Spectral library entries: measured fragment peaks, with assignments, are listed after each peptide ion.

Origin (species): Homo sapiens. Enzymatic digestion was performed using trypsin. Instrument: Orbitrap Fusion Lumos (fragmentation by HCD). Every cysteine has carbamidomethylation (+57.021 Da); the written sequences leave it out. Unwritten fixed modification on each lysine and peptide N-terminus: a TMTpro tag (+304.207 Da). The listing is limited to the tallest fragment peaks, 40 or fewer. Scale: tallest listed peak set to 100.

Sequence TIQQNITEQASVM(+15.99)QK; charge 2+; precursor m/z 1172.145
138.46 [2]  174.88 [2]  178.40 [4]  178.40 [37]  178.41 [100]  190.65 [2]  199.79 [3]  230.17 [2]
406.26 [3] [b1]  451.32 [4] [y1]  458.18 [2]  519.34 [3] [b2]  567.43 [2]  568.08 [2]  577.11 [2]  579.38 [2] [y2]
647.40 [5] [b3]  662.41 [4] [y3-CH4SO]  683.85 [2]  705.59 [2]  726.41 [2] [y3]  775.46 [3] [b4]  808.17 [2]  809.74 [2]
848.51 [2] [y5-CH4SO]  889.51 [4] [b5]  912.52 [3] [y5]  929.55 [3]  983.55 [2] [y6]  1002.59 [4] [b6]  1034.29 [2]  1110.59 [2]
1132.14 [4]  1140.15 [7] [parent-CH4SO^2]  1232.68 [3] [b8]  1277.71 [2] [y9-CH4SO]  1341.70 [3] [y9]  1451.71 [2]  1821.90 [7]  1886.00 [3]
Certainty: near certain

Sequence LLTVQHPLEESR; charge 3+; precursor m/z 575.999
110.07 [45] [H immonium]  175.12 [7] [y1]  178.41 [23]  178.41 [4]  183.15 [5]  221.10 [4]  262.15 [20] [y2]  307.71 [4]
340.19 [3] [int. PLE]  357.25 [3]  365.69 [9] [y6^2]  391.19 [6] [y3]  418.30 [15] [b1]  425.21 [4] [y7-H2O^2]  434.22 [5] [y7^2]  451.32 [4]
498.81 [3] [b6^2]  520.24 [8] [y4]  531.38 [17] [b2]  588.40 [3]  614.42 [14] [b3-H2O]  632.43 [35] [b3]  633.32 [11] [y5]  712.36 [3] [y6-H2O]
713.35 [4] [y6-NH3]  713.49 [8] [b4-H2O]  730.37 [100] [y6]  731.50 [21] [b4]  748.53 [6]  831.56 [5] [a5]  859.56 [32] [b5]  867.43 [19] [y7]
978.47 [3] [y8-NH3]  990.65 [27]  991.48 [4]  995.49 [11] [y8]  996.64 [5]  1195.61 [4] [y10]  1308.69 [3] [y11]  1309.69 [3] [y11 M+1]
Certainty: near certain

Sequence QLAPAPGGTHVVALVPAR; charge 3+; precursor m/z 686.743
110.07 [29] [H immonium]  175.12 [12] [y1]  178.41 [41]  209.14 [7] [int. HV-CO]  237.13 [9] [int. HV]  309.20 [9]  326.18 [17] [y3-NH3]  343.21 [20] [y3]
422.21 [7]  433.27 [30] [b1]  442.28 [11] [y4]  450.21 [9] [int. PGGTH]  481.30 [9] [y9^2]  546.36 [38] [b2]  549.28 [8] [int. PGGTHV]  555.36 [16] [y5]
603.85 [16]  604.36 [18]  608.84 [14] [b10-H2O^2]  617.39 [80] [b3]  617.85 [42] [b10^2]  626.40 [42] [y6]  637.37 [51] [y13^2]  667.38 [23] [b11^2]
716.92 [13] [b12^2]  721.42 [9] [y15^2]  725.47 [100] [y7]  752.43 [16] [b13^2]  757.49 [9] [a5]  785.48 [61] [b5]  824.54 [54] [y8]  932.54 [8]
961.59 [19] [y9]  964.45 [10]  1079.62 [10] [b9-H2O]  1097.63 [28] [b9]  1176.68 [14] [y12]  1273.74 [44] [y13]  1344.77 [10] [y14]  1441.83 [40] [y15]
Certainty: near certain

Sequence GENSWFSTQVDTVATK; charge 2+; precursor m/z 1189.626
178.40 [2]  178.41 [100]  230.17 [4]  305.21 [2] [whole tag]  362.24 [2] [b1]  451.32 [8] [y1]  472.24 [2]  491.28 [3] [b2]
552.37 [10] [y2]  605.32 [5] [b3]  623.41 [15] [y3]  692.35 [5] [b4]  722.47 [2] [y4]  823.52 [6] [y5]  850.44 [3] [a5]  878.43 [7] [b5]
900.47 [3]  938.55 [6] [y6]  982.52 [2]  997.51 [2] [a6]  1025.50 [7] [b6]  1037.62 [3] [y7]  1112.53 [3] [b7]  1165.67 [2] [y8]
1180.62 [3] [parent-H2O^2]  1194.67 [2]  1195.57 [2] [b8-H2O]  1213.58 [3] [b8]  1266.72 [3] [y9]  1341.64 [5] [b9]  1353.75 [4] [y10]  1422.70 [2] [b10-H2O]
1440.71 [4] [b10]  1500.81 [2] [y11]  1501.82 [2] [y11 M+1]  1555.73 [5] [b11]  1657.78 [2]  1737.84 [3] [b13-H2O]  1821.70 [4]  1826.89 [2] [b14]
Certainty: near certain